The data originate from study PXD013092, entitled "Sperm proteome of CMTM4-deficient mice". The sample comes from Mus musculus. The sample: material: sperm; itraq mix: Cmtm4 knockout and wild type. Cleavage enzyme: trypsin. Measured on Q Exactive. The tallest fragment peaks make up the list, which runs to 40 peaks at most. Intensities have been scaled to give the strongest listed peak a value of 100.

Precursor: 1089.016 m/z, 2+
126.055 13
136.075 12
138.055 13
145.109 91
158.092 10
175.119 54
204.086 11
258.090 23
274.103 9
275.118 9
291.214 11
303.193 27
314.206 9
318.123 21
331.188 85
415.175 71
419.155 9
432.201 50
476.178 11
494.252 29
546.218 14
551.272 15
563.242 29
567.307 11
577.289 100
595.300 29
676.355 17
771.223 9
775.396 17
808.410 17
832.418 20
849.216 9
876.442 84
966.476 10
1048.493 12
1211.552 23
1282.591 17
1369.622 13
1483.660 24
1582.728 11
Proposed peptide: (+144.10)-WYTVNSAYGDTIVMPC(+57.02)R
Reliability: confident, 99%
Modified residues: an iTRAQ 4-plex tag on the N-terminus and carbamidomethylation on C16 | Bond coverage: 13 of 16 | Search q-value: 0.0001 | Protein: CD166 antigen (Alcam, Q61490) | Specificity: one end was not made by the enzyme | Residues the ladder does not order: G9-D10, I12-V13, P15-C16
Ion assignments: y1 175.12; y3 432.20; y4 563.24; y6 775.40; y7 876.44; y9 1048.49; y10 1211.55; y11 1282.59; y12 1369.62; y13 1483.66; y14 1582.73; b1 331.19; b2 494.25; b3 595.30; b5 808.41; b7 966.48; y1-NH3 158.09; y2-NH3 318.12; y3-NH3 415.18; y4-NH3 546.22; b3-H2O 577.29; b4-H2O 676.36; a1 303.19; a3 567.31; int. PC(+57.02) 258.09; int. GDT 274.10; int. TIV 314.21; Imm-Y 136.08; tag ion 145.11